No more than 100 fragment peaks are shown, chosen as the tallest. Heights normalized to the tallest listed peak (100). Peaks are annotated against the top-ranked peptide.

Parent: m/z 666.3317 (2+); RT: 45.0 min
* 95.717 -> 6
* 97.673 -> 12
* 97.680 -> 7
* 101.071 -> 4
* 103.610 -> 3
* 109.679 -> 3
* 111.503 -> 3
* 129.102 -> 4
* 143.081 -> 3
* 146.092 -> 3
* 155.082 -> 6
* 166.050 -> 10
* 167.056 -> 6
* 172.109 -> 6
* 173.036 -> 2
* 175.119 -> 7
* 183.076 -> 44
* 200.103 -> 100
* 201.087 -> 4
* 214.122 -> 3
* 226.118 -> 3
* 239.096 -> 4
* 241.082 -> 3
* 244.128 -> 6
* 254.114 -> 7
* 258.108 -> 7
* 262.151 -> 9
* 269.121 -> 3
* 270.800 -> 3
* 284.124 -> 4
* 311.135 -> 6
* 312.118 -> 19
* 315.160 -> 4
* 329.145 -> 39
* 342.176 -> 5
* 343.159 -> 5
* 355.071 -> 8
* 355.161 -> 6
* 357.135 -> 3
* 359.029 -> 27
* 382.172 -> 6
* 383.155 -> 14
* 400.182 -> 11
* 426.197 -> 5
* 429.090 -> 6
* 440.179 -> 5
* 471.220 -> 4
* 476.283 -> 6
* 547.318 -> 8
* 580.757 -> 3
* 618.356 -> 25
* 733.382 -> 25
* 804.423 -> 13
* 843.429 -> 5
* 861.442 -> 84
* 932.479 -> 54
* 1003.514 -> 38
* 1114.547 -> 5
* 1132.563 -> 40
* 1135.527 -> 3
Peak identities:
101.071: Imm-Q
143.081: AA internal
172.109: a2
175.119: y1
183.076: b2-NH3
200.103: b2
201.087: EA internal
226.118: AAT-H2O internal
244.128: AAT internal
258.108: QE internal
262.151: y2
311.135: b3-H2O
312.118: b3-NH3
329.145: b3
382.172: b4-H2O
383.155: b4-NH3
400.182: b4
471.220: b5
476.283: y4
547.318: y5
618.356: y6
733.382: y7
804.423: y8
843.429: y9-H2O
861.442: y9
932.479: y10
1003.514: y11
1114.547: y12-H2O
1132.563: y12
Match: AQEAAGADAATISR, probability 0.99
Modifications: none | Chemical formula: C53H90N18O22 | Calculated mass: 1330.6477 Da | Error: +0.9 ppm | Explained intensity: 78% | Cleavages seen: 11 of 13 | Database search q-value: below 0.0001 | Neutral mass: 1330.649 Da | Residues whose order the peaks leave open: A1-Q2, T11-I12

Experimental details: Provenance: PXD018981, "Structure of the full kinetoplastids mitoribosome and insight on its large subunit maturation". Species listed for the study: Leishmania tarentolae and Trypanosoma cruzi cruzi. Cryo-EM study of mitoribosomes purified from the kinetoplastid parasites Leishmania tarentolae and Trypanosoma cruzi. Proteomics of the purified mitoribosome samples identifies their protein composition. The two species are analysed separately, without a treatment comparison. Proteins precipitated in cold ammonium acetate/methanol, digested with trypsin, analysed by nanoLC-MS/MS on a Q Exactive Plus with EASY-nanoLC 1000, label-free. Enzyme used for proteolysis: trypsin. Precursors were fragmented using HCD.